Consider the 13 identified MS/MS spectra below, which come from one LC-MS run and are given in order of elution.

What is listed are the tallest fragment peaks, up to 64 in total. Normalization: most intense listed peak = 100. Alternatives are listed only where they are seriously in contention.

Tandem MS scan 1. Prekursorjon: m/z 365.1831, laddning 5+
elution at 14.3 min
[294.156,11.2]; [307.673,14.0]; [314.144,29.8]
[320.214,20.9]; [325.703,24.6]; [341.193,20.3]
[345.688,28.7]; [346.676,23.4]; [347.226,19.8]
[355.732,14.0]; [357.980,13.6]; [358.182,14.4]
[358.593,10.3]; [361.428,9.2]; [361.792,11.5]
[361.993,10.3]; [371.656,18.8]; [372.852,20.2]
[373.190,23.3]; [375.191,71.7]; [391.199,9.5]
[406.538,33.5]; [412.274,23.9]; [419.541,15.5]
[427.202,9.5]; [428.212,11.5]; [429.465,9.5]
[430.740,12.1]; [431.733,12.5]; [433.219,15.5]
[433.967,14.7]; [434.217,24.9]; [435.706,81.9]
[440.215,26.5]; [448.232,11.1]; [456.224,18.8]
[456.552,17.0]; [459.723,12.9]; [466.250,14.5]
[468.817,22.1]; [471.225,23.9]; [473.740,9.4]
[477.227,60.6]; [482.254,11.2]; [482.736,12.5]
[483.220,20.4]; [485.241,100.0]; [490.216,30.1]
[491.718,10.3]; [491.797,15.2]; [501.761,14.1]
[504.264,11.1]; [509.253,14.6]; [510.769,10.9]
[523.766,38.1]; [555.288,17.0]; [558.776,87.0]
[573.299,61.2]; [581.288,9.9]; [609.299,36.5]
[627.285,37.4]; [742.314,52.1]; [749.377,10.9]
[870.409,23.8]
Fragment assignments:
ion	m/z
y3	375.191
y5	627.285
y5++	314.144
y6	742.314
y6++	371.656
y7	870.409
y7++	435.706
y8++	485.241
y9++	558.776
y9+++	372.852
y10++	609.299
y10+++	406.538
y11+++	440.215
b4	504.264
y7-NH3++	427.202
b3-NH3	358.182
b5-H2O++	294.156
prec++++	456.224
int. RFE	433.219
y9+++ isotope	373.190
Putative peptide: ARFETTFVKDHDEAR (prob. 99%)
Precursor mass error: -0.8 ppm | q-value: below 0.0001

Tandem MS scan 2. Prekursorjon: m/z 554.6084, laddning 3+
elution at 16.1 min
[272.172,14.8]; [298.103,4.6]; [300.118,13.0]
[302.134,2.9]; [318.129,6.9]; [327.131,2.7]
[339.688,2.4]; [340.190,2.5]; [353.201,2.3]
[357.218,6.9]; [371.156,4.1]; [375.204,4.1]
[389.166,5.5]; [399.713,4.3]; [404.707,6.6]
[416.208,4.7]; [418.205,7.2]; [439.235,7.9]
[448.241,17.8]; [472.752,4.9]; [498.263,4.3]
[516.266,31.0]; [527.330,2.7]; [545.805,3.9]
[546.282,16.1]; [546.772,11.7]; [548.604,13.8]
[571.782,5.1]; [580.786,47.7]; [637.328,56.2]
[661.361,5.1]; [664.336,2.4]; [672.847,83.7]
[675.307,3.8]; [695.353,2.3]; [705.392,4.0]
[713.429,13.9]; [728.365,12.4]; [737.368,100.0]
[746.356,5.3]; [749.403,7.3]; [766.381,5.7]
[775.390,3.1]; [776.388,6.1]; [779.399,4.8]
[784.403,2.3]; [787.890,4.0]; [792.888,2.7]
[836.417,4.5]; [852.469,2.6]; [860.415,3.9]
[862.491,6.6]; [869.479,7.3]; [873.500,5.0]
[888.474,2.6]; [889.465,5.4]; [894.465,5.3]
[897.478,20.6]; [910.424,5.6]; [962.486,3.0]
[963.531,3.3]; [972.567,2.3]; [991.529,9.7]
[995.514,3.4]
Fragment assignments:
ion	m/z
y4	418.205
y6	675.307
y7++	416.208
y8++	472.752
y9++	516.266
y10++	580.786
y11++	637.328
y12++	672.847
y13++	737.368
y14++	787.890
b3	318.129
b4	389.166
y10-H2O++	571.782
y12-NH3++	664.336
y13-H2O++	728.365
b3-H2O	300.118
b4-H2O	371.156
prec-H2O+++	548.604
int. TEA	302.134
Putative peptide: STEALESLRQEGGER (prob. 99%)
Precursor mass error: +1.0 ppm | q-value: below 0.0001
Probably co-isolated: HVETLQAIAK (2+), giving b7 779.399, y8 873.500, b9 963.531, y9 972.567

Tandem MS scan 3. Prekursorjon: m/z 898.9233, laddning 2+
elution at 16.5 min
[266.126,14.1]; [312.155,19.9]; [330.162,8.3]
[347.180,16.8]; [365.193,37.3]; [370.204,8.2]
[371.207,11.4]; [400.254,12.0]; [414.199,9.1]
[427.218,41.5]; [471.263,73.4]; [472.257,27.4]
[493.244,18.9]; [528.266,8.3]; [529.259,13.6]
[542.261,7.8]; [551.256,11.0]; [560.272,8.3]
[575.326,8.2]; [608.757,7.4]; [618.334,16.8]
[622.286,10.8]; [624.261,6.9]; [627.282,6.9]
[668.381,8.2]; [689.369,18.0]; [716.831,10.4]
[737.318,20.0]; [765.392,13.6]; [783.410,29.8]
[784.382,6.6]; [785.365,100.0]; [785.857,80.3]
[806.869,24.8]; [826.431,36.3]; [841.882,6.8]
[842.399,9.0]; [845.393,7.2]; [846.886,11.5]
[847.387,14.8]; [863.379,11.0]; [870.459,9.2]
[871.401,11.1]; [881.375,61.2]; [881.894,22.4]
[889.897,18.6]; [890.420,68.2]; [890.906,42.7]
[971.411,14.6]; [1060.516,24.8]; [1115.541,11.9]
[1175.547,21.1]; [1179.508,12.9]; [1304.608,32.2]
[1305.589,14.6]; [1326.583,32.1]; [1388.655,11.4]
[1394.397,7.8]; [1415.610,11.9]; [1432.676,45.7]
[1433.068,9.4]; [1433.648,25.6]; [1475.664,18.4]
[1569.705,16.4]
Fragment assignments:
ion	m/z
y5	471.263
y6	618.334
y7	689.369
y8	826.431
y10	1060.516
y11	1175.547
y12	1304.608
y13	1432.676
y13++	716.831
y14	1569.705
y14++	785.365
b3	365.193
b4	493.244
b5	622.286
b6	737.318
b8	971.411
b10	1179.508
b11	1326.583
y13-NH3	1415.610
b3-H2O	347.180
prec-NH3++	890.420
int. HQ	266.126
Putative peptide: NIHQEDYAHAFPGAAR (prob. 99%)
Precursor mass error: -3.9 ppm | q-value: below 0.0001

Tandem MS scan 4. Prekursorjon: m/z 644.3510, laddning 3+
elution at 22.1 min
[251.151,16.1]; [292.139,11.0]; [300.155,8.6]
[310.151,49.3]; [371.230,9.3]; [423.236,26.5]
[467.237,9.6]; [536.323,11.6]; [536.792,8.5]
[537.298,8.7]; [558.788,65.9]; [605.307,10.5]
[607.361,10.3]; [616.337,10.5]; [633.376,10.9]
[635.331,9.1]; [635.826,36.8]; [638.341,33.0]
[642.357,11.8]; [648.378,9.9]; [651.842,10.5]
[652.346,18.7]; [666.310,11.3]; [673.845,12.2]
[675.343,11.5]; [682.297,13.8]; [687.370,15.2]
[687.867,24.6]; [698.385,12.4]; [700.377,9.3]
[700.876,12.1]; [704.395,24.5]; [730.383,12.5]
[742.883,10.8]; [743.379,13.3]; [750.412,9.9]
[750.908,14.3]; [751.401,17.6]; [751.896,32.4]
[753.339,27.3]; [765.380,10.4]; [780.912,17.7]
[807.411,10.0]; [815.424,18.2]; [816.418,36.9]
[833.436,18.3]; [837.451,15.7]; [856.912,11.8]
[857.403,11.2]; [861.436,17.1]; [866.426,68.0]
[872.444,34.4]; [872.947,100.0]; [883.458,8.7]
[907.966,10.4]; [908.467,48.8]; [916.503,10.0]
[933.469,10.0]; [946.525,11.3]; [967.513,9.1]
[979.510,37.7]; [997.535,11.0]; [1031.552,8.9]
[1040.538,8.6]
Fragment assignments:
ion	m/z
y7	704.395
y8	833.436
y9	946.525
y13++	673.845
y14++	730.383
y15++	780.912
y16++	837.451
b3	371.230
b14++	742.883
y6-NH3	616.337
y7-NH3	687.370
y8-H2O	815.424
y8-NH3	816.418
b9-H2O	967.513
prec-H2O+++	638.341
b14++ isotope	743.379
Putative peptide: EKLTLAEAELEAADKTAK (prob. 90%)
Precursor mass error: +2.7 ppm | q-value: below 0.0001

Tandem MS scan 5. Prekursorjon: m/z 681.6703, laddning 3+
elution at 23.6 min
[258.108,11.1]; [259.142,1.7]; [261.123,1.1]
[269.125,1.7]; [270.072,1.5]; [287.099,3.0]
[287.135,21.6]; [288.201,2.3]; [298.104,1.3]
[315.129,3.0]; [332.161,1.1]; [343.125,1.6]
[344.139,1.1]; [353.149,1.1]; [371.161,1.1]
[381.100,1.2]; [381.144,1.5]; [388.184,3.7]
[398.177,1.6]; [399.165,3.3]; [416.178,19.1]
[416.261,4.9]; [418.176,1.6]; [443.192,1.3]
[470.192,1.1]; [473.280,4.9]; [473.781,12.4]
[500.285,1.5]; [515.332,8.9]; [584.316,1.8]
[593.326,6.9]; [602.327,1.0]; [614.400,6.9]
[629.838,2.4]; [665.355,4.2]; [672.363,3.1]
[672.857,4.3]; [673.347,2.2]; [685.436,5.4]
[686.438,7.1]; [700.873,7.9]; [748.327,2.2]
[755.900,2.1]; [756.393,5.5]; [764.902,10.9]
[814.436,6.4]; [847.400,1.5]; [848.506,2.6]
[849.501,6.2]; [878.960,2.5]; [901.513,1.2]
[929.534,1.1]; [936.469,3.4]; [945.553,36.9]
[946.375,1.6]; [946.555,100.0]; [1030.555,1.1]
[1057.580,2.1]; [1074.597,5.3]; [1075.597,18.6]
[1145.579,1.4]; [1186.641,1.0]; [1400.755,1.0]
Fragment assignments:
ion	m/z
y8	901.513
y9	1030.555
y10	1145.579
y11++	629.838
y12++	665.355
y13	1400.755
y13++	700.873
y14++	764.902
y15++	814.436
y16++	878.960
y17++	936.469
b3	287.099
y14-H2O++	755.900
y14-NH3++	756.393
b3-NH3	270.072
Putative peptide: GNDEVQAALDEASLRETPK (prob. 90%)
Precursor mass error: -1.2 ppm | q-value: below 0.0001
Probably co-isolated: TGQEPYAVVQLR (2+), giving b3 287.135, y2 288.201, b4 416.178, y3 416.261, y4 515.332, y5 614.400, y6 685.436, y8 945.553, y9 1074.597

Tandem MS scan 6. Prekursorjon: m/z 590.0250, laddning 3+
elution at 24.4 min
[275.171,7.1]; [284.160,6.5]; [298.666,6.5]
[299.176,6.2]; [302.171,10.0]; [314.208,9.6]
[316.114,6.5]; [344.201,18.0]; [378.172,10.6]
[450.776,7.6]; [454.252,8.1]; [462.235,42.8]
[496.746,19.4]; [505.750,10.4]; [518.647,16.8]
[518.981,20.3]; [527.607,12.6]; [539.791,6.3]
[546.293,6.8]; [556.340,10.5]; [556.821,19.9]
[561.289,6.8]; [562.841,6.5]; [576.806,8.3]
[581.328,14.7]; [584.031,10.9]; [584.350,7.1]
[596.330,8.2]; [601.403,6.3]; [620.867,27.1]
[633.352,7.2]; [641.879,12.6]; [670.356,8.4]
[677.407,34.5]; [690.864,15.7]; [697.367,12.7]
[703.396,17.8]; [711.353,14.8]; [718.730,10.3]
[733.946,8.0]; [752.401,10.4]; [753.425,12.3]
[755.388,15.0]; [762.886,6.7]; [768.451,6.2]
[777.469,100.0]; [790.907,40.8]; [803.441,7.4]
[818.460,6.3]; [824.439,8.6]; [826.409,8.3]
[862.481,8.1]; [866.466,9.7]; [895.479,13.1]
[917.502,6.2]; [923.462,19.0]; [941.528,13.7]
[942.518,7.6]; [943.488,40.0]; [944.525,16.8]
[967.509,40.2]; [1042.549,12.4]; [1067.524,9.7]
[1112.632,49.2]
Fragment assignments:
ion	m/z
y6	601.403
y9++	450.776
y11	1112.632
y11++	556.821
y12++	620.867
y13++	677.407
y14++	733.946
y15++	777.469
y15+++	518.647
y16+++	556.340
b3	302.171
b3-H2O	284.160
prec-NH3+++	584.350
int. LSI	314.208
y15+++ isotope	518.981
Putative peptide: TLSIIKPDGLEKGVIGK (prob. 90%)
Precursor mass error: +1.5 ppm | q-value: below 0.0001
Probably co-isolated: STAEDIEKALDAAHAAR (3+), giving y4 454.252, y6 596.330, y7 711.353, y8 824.439, y9 895.479

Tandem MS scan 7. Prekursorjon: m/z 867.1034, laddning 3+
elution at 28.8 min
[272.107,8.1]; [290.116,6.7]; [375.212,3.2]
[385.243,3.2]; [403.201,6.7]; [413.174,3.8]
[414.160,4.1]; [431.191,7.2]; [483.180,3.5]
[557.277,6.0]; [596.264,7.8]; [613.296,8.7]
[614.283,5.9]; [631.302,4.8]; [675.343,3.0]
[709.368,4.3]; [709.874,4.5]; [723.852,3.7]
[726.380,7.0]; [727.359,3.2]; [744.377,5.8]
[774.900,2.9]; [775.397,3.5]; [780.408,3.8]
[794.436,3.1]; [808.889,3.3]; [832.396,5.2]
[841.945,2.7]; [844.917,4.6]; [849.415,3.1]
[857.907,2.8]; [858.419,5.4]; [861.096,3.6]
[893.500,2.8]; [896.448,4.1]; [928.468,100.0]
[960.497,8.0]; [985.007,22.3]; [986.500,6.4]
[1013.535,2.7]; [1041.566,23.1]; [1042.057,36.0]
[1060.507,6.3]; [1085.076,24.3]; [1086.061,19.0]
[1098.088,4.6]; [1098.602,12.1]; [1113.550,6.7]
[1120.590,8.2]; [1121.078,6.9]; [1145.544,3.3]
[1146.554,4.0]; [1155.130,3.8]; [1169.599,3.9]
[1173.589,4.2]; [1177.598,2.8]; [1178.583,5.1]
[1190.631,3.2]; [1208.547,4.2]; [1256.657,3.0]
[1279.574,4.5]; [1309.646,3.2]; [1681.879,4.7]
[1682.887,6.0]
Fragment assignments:
ion	m/z
y8	960.497
y13++	723.852
y15++	808.889
y18++	928.468
y19++	985.007
y20++	1041.566
y21++	1085.076
y22++	1120.590
y25++	1256.657
b5	431.191
b7	631.302
b8	744.377
b24++	1177.598
b5-H2O	413.174
b5-NH3	414.160
b7-H2O	613.296
b7-NH3	614.283
b8-H2O	726.380
b8-NH3	727.359
prec-H2O+++	861.096
Putative peptide: SGTNASLIPAAVATGNVDLRPGC(cam)MAR (prob. 90%)
Precursor mass error: -4.7 ppm | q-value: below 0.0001

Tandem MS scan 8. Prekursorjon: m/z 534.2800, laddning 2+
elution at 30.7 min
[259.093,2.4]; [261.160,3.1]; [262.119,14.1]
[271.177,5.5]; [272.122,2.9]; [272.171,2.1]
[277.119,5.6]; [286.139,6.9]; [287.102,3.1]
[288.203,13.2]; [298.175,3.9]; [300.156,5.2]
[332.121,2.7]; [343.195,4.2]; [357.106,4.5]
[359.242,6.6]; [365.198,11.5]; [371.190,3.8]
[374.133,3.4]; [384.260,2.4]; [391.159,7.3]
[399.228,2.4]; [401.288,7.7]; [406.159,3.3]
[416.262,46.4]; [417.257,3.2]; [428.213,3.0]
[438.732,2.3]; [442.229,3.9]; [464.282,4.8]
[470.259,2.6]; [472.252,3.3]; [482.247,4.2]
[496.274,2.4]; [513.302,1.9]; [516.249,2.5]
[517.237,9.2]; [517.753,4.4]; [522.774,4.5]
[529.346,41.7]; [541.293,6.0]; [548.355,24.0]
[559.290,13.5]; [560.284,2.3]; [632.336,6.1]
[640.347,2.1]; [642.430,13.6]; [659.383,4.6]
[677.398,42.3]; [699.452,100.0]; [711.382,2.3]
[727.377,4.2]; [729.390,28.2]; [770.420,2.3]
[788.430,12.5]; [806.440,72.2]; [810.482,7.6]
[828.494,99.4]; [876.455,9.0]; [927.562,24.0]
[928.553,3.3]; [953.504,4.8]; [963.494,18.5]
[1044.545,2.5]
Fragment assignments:
ion	m/z
y2	288.203
y3	401.288
y4	548.355
y5	677.398
y6	806.440
y7	953.504
b2	262.119
b3	391.159
y2-NH3	271.177
y3-NH3	384.260
y5-H2O	659.383
y6-H2O	788.430
b3-NH3	374.133
int. FEE	406.159
Putative peptide: NFEEFILR (prob. 99%)
Precursor mass error: +0.7 ppm | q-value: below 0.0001

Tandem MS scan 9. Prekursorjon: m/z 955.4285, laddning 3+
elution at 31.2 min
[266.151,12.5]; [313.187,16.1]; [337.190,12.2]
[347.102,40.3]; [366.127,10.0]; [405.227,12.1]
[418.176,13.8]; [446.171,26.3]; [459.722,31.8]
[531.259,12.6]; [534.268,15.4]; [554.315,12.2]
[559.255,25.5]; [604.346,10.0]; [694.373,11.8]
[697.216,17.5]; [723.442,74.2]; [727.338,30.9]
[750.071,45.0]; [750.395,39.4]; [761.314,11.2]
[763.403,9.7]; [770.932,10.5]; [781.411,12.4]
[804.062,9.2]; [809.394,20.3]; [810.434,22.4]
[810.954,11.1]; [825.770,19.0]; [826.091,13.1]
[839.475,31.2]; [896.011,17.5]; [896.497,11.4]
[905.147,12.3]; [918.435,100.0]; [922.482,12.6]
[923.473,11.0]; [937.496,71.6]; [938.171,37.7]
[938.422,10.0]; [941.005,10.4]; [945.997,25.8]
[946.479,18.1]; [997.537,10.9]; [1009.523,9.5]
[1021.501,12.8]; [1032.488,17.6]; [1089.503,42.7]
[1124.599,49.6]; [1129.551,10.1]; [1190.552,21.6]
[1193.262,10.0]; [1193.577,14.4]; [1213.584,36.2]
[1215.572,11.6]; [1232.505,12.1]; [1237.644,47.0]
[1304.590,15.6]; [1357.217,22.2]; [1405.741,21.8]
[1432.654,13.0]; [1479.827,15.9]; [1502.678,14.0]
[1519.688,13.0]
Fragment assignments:
ion	m/z
y3	405.227
y4	534.268
y8	918.435
y8++	459.722
y9	1032.488
y10	1089.503
y11	1190.552
y12	1304.590
y15	1519.688
b3	347.102
b4	446.171
b5	559.255
b7	761.314
b11	1232.505
y15-NH3	1502.678
a4	418.176
a5	531.259
Putative peptide: AC(cam)DVLSDLNEDLSGANTGNPASEEMVR (prob. 99%)
Precursor mass error: +1.3 ppm | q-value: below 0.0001

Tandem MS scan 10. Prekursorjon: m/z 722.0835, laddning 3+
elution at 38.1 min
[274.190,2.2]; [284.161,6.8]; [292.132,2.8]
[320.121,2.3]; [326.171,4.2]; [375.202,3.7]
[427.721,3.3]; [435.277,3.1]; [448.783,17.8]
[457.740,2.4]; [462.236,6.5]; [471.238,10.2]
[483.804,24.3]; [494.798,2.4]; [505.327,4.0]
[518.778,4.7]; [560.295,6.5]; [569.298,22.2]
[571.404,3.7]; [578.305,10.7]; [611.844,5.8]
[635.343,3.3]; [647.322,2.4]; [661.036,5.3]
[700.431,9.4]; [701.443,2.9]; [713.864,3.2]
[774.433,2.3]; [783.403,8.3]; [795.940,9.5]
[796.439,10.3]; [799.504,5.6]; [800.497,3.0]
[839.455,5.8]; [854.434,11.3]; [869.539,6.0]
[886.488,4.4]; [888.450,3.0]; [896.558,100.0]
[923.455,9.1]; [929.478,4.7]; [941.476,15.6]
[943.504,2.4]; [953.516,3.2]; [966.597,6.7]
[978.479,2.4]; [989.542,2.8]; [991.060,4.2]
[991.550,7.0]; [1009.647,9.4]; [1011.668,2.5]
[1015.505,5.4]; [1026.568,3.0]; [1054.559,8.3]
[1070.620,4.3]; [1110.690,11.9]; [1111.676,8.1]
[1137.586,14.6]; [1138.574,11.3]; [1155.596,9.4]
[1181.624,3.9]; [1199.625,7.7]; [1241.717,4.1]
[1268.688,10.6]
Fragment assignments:
ion	m/z
y6	700.431
y7	799.504
y8	896.558
y8++	448.783
y9	1009.647
y9++	505.327
y10	1110.690
b7	783.403
b8	854.434
b8++	427.721
b9	941.476
b9++	471.238
b10	1054.559
b11	1155.596
b11++	578.305
b12	1268.688
b6-NH3++	326.171
b9-H2O	923.455
b9-H2O++	462.236
b10-H2O++	518.778
b11-H2O	1137.586
b11-NH3	1138.574
b11-H2O++	569.298
Putative peptide: VRIDSPDASLTLPVEAVLLR (prob. 90%)
Precursor mass error: +1.1 ppm | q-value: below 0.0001

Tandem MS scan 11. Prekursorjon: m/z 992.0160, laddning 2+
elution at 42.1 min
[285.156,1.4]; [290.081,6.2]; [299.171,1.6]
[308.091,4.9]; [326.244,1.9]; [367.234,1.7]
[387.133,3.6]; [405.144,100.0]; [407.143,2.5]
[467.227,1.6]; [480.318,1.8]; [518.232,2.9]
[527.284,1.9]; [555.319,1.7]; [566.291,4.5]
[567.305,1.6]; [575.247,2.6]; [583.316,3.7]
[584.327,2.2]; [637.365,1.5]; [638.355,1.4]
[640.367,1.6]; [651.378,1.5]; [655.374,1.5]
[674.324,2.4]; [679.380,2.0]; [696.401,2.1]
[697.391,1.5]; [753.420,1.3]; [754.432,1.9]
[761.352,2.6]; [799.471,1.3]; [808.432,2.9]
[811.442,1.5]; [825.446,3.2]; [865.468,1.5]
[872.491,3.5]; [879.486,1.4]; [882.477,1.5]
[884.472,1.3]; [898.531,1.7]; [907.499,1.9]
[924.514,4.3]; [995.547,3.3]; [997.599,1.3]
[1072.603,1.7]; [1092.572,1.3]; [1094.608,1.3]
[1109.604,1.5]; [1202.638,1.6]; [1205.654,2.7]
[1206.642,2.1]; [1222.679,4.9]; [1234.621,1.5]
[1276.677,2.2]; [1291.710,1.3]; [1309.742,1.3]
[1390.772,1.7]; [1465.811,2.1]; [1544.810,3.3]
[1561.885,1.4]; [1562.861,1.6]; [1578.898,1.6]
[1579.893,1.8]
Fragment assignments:
ion	m/z
y2	308.091
y3	405.144
y4	518.232
y5	575.247
y6	674.324
y7	761.352
b4	299.171
b7	583.316
b8	696.401
b9	825.446
b10	924.514
b11	995.547
b12	1109.604
b13	1222.679
b16	1465.811
b17	1578.898
y2-H2O	290.081
y3-H2O	387.133
b6-NH3	467.227
b7-NH3	566.291
b8-NH3	679.380
b9-NH3	808.432
b10-NH3	907.499
b12-NH3	1092.572
b13-NH3	1205.654
b14-H2O	1291.710
b15-H2O	1390.772
b17-NH3	1561.885
int. ANV	285.156
int. VGLP	367.234
b17 isotope	1579.893
Putative peptide: GGLAANVLEVANLSVGLPEC(cam) (prob. 99%)
Precursor mass error: +1.6 ppm | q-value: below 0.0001

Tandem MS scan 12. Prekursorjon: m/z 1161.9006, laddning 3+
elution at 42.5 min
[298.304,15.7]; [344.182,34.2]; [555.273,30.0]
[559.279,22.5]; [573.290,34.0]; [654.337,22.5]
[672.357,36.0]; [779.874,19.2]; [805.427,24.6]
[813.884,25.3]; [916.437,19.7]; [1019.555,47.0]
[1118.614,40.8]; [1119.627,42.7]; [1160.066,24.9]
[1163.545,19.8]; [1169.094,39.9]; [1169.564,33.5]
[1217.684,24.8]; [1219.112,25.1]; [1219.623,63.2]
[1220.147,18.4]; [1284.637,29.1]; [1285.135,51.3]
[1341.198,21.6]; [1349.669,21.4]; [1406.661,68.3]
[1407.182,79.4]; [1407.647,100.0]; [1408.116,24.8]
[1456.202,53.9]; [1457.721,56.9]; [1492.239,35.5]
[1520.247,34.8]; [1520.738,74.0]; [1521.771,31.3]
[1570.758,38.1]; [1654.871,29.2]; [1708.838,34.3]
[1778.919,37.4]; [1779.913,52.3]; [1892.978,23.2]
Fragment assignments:
ion	m/z
y7	805.427
y9	1019.555
y10	1118.614
y11	1217.684
y16	1778.919
y22++	1219.112
y23++	1284.637
y25++	1406.661
y26++	1456.202
y28++	1520.247
y29++	1570.758
b3	344.182
b6	573.290
b7	672.357
b9	916.437
y21-NH3++	1160.066
b6-H2O	555.273
b7-H2O	654.337
y10 isotope	1119.627
y22++ isotope	1219.623
y23++ isotope	1285.135
y28++ isotope	1520.738
y16 isotope	1779.913
Putative peptide: TEITGAVDEMTSEDLIAEETMVVTLSHTGYIK (prob. 90%)
Precursor mass error: +3.3 ppm | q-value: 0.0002

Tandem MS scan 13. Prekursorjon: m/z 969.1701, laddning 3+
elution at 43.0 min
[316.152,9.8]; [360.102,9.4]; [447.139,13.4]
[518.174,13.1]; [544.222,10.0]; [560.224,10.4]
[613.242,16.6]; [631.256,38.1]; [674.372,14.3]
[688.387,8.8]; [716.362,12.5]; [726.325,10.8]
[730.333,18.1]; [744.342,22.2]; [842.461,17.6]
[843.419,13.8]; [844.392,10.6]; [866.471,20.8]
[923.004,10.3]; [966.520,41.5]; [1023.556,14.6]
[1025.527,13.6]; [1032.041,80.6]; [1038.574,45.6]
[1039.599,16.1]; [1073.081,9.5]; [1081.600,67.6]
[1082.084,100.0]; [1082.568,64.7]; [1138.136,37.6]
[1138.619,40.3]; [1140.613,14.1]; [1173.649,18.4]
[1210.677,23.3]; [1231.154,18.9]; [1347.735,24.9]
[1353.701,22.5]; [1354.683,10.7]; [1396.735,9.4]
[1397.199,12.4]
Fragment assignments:
ion	m/z
y6	688.387
y8	842.461
y10	1038.574
y12	1210.677
y13	1347.735
y13++	674.372
y17++	866.471
y18++	923.004
y19++	966.520
y20++	1032.041
y21++	1081.600
y22++	1138.136
y23++	1173.649
y24++	1231.154
b3	316.152
b5	560.224
b6	631.256
b7	744.342
b8	843.419
y21-NH3++	1073.081
b6-H2O	613.242
b7-H2O	726.325
int. SDED	447.139
Putative peptide: LSDEDALVMSLAEAIHATPVGPEVLEAK (prob. 99%)
Precursor mass error: +3.2 ppm | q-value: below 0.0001

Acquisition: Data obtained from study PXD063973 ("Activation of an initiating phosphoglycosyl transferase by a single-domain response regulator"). The sample was sourced from Myxococcus xanthus DK 1622. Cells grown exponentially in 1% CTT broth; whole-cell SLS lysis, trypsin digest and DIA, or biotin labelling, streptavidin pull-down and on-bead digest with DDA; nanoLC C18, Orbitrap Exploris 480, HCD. Sample conditions: strain: DK1622 background; material: cells. Proteolysis was carried out with trypsin. Data were collected with HCD fragmentation on Orbitrap Exploris 480.